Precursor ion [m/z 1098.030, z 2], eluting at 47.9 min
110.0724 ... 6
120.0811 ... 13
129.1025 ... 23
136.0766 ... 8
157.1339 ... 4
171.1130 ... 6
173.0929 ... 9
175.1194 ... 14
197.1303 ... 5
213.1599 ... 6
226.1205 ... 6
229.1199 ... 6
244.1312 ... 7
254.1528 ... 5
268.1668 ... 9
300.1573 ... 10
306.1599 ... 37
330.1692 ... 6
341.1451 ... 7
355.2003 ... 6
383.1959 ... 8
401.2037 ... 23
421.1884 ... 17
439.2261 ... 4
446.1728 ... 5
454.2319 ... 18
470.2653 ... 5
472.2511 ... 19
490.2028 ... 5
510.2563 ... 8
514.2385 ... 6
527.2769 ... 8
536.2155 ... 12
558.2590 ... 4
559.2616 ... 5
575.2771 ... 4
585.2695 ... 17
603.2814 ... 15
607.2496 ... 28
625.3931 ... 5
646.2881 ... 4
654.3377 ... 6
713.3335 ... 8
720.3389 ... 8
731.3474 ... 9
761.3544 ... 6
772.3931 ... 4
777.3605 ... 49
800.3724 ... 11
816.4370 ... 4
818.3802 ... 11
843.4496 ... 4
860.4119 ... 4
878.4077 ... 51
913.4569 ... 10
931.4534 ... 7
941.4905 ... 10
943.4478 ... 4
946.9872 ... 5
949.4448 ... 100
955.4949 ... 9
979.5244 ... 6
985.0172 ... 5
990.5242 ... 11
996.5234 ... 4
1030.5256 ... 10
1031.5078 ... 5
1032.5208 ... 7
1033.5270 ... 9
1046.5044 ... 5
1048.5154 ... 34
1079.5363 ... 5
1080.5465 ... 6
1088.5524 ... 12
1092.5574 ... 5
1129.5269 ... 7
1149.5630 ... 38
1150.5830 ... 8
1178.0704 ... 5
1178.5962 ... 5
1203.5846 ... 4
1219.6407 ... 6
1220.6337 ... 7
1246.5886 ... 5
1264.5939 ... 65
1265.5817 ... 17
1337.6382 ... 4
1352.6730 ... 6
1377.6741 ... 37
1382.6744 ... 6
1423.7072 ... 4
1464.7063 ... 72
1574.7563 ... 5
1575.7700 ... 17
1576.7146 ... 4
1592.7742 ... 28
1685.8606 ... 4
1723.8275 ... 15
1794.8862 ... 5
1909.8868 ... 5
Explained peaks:
175.1194	y_1
306.1599	y_2
421.1884	y_3
536.2155	y_4
607.2496	y_5
720.3389	y_6
777.3605	y_7
878.4077	y_8
949.4448	y_9
1048.5154	y_10
1149.5630	y_11
575.2771	y_11++
1264.5939	y_12
1377.6741	y_13
1464.7063	y_14
1592.7742	y_15
1723.8275	y_16
1909.8868	y_18
173.0929	b_2
401.2037	b_4
603.2814	b_6
731.3474	b_7
818.3802	b_8
931.4534	b_9
1246.5886	b_12
1574.7563	y_15-H2O
268.1668	b_3-H2O
383.1959	b_4-H2O
454.2319	b_5-H2O
585.2695	b_6-H2O
713.3335	b_7-H2O
800.3724	b_8-H2O
913.4569	b_9-H2O
1129.5269	b_11-H2O
171.1130	VA internal
229.1199	LD internal
300.1573	LDA internal
330.1692	TLD internal
446.1728	DAMQ internal
Proposed sequence: ATLDAMQSLDTVATGLADDMR
Probability: 99%
Mods: none; Molecular formula: C89H151N25O35S2; Theoretical neutral mass: 2194.0246 Da; Explained intensity: 66%; Protein: Methyl-accepting chemotaxis protein (DVU_0344, Q72F70); Residues: 439-459; Taxon: Nitratidesulfovibrio vulgaris; Order not shown by the fragments: A1-T2

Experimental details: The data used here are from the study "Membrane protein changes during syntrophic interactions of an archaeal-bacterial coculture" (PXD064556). Species listed for the study: Nitratidesulfovibrio vulgaris str. Hildenborough and Methanococcus maripaludis S2. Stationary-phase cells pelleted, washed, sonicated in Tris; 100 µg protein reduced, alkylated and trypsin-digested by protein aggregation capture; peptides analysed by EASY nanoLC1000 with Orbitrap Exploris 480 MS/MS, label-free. Sample details: material: whole cells; medium: CCMA medium, anaerobic, 37 °C; time: stationary phase. Digestion of the proteins employed trypsin. The spectra come from Orbitrap Exploris 480, and fragmentation was by HCD.